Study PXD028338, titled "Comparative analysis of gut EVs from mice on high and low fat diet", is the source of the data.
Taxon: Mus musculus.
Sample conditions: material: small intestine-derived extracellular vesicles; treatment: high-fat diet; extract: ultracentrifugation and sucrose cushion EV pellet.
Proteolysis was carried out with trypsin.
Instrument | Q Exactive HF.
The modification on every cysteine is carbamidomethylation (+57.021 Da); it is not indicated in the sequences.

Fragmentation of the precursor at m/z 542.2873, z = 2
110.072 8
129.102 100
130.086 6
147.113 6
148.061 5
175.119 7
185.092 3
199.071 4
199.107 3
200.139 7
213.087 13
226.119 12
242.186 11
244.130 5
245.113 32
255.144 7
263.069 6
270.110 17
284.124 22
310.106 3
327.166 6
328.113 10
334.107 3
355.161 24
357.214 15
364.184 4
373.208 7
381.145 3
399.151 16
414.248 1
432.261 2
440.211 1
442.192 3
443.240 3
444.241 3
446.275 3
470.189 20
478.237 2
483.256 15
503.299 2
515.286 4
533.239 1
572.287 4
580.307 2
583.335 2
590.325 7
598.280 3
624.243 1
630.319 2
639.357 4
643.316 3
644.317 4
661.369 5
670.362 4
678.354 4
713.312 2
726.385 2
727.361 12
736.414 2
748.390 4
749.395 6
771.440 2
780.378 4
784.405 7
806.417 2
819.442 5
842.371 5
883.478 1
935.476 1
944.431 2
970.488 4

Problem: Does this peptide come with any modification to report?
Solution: No.

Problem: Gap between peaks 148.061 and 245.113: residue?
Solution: The distance between the peaks is 97.052, which fits the residue mass of proline (P), 97.053.

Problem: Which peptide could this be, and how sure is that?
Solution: IKDPDAAKPE
Confidence in the match: 99%

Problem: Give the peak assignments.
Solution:
245.11 → y2
357.21 → b3
727.36 → y7
242.19 → b2
373.21 → y3
148.06 → y1
364.18 → y7^2
970.49 → y9
515.29 → y5
444.24 → y4

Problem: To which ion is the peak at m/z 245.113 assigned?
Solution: At m/z 245.113 the ion is y2, which denotes the last 2 residues (PE), charge 1+.

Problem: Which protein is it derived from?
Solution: Calreticulin (Calr, P14211), residues 208 to 217.

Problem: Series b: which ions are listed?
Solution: b2 and b3.

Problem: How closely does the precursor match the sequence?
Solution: Theoretical m/z 542.2877; mass error -0.7 ppm.